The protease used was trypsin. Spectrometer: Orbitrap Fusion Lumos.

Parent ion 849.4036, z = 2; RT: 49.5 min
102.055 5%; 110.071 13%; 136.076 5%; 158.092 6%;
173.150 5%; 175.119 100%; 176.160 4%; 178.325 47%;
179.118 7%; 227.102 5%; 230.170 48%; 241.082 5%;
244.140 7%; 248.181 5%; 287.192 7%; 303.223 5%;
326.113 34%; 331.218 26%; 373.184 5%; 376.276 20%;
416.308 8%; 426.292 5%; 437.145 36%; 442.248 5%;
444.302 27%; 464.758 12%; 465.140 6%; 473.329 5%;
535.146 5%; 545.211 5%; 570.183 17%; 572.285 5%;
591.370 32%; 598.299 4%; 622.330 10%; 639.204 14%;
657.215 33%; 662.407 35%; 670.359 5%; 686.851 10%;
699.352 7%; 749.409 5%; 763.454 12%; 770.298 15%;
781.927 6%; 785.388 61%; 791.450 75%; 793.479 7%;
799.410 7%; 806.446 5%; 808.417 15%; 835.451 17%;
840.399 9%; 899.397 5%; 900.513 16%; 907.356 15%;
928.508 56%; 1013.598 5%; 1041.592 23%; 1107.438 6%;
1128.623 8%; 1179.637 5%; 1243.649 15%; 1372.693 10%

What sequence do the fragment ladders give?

The precursor's neutral mass is 1696.793 Da, given m/z 849.4036 and charge 2+.

y ladder as read from the C-terminus, with water plus a proton (19.018) as the base:
y1 175.119: +156.101 = R
y2 326.113: +150.994 = C(+47.98)
y4 570.183: +244.070 = a gap that may be D + E, or M(+15.99) + P (this step gives no order)
y5 657.215: +87.032 = S
y6 770.298: +113.083 = L/I
y7 907.356: +137.058 = H
y9 1107.438: +200.082 = a gap that may be A + E (this step gives no order)
Going from the last y ion to the whole peptide (MH+): 590.36 = residues left unassigned

Start at 1.007 (a proton) and follow the b series from the N-terminus:
b1 331.218: +330.211 = T with the terminal +229.16
b2 444.302: +113.084 = L/I
b3 591.370: +147.068 = F
b4 662.407: +71.037 = A
b5 791.450: +129.043 = E
b6 928.508: +137.058 = H
b7 1041.592: +113.084 = L/I
b8 1128.623: +87.031 = S
b9 1243.649: +115.026 = D
b10 1372.693: +129.044 = E
Going from the last b ion to the whole peptide (MH+ minus water): 307.10 = residues left unassigned

matched_peptide = (tmt)-TIFAEHLSDEC(triox)R; calculated_mass = 1696.793 Da. The masses do not tell L from I, so that choice is not read from the ladders.

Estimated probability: 0.90
Matched peaks:
y1	175.119
b5	791.450
b6	928.508
whole tag	230.170
y3-H2O	437.145
b4	662.407
y2	326.113
y5	657.215
b3	591.370
b2	444.302
b1	331.218
b7	1041.592
y4	570.183
a6	900.513
y7	907.356
y6	770.298
b9	1243.649
y5-H2O	639.204
H immonium	110.071
a5	763.454
b6++	464.758
b10	1372.693
b9++	622.330
b10++	686.851
prec-H2O++	840.399
b8	1128.623
a2	416.308
y1-NH3	158.092
y9	1107.438
E immonium	102.055
a7	1013.598
b2-H2O	426.292
a1	303.223